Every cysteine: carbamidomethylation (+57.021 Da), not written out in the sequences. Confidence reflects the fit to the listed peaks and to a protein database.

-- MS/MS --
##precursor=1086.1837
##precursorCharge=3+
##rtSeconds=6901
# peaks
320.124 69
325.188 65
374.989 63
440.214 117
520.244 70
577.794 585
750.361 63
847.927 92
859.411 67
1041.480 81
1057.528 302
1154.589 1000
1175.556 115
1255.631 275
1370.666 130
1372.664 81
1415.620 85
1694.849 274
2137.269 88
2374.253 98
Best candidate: LSFGDDIEQAVEEEPVQDTPPTELHFGEK, very likely, 90%
Calculated mass: 3255.5095 Da
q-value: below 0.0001
Protein match: 1-phosphatidylinositol 4,5-bisphosphate phosphodiesterase gamma-2 (Plcg2, Q8CIH5)
Order not fixed by the main ion series: L1-D5, D6-V11, P15-Q17, P21-K29
Fragment annotation: FGD internal = 320.124 | PVQ internal = 325.188 | PVQD internal = 440.214 | b5 = 520.244 | y10++ = 577.794 | y15++ = 847.927 | y18++ = 1041.480 | y9 = 1057.528 | y10 = 1154.589 | b11 = 1175.556 | y11 = 1255.631 | y12 = 1370.666 | b13-H2O = 1415.620 | y15 = 1694.849

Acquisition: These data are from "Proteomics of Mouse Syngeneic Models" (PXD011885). Species of origin: Mus musculus. Lysis in 100 mM sodium carbonate; 20,000 g pellet as membrane fraction solubilised in RIPA; FASP digestion with trypsin/LysC; nano-LC C18 EASY-Spray column on Q Exactive, label-free (LFQ). The sample: strain: A20; tumor type: B cell lymphoma; extract: membrane-enriched fraction. Digestion of the proteins employed trypsin. Which instrument and fragmentation? Q Exactive and HCD.